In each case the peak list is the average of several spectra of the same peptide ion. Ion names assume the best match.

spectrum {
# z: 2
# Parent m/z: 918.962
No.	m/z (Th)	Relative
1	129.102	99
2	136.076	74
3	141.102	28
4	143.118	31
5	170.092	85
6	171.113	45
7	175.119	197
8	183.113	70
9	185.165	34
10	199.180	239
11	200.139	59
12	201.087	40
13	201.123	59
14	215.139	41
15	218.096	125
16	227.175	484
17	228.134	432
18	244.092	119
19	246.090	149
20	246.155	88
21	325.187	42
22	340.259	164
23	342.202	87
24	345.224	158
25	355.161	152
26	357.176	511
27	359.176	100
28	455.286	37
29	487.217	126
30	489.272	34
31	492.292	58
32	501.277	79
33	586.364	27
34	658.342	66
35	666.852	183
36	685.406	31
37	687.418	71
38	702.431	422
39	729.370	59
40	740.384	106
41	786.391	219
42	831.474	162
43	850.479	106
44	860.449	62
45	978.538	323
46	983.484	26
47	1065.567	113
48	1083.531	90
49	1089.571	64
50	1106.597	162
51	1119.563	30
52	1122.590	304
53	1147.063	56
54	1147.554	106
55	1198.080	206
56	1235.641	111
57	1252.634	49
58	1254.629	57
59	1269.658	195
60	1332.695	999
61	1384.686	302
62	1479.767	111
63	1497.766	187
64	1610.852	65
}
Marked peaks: 175.12 y1+, 345.22 y3+, 492.29 y4+, 702.43 y6+, 831.47 y7+, 978.54 y8+, 1106.60 y9+, 1235.64 y10+, 1332.70 y11+, 666.85 y11++, 1479.77 y12+, 740.38 y12++, 685.41 y6-NH3+, 1089.57 y9-NH3+, 658.34 y11-NH3++, 487.22 b4-H2O+, 201.12 a2+, 355.16 internal-PEQ
Possible peptides: {"LN[+0.9840]EFPEQFEPLFGLR": "high, 99%"}
Chemical formula: C87H125N19O25
Calculated mass: 1835.9094 Da
Matched intensity: 38%
Protein match: Uncharacterized protein YecA (yecA, P0AD05)
Position in protein: 90-104
Species: Escherichia coli
Order not shown by the fragments: L1-E3, P10-L11, G13-L14

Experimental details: Biological source: Escherichia coli. Which fragmentation method? HCD.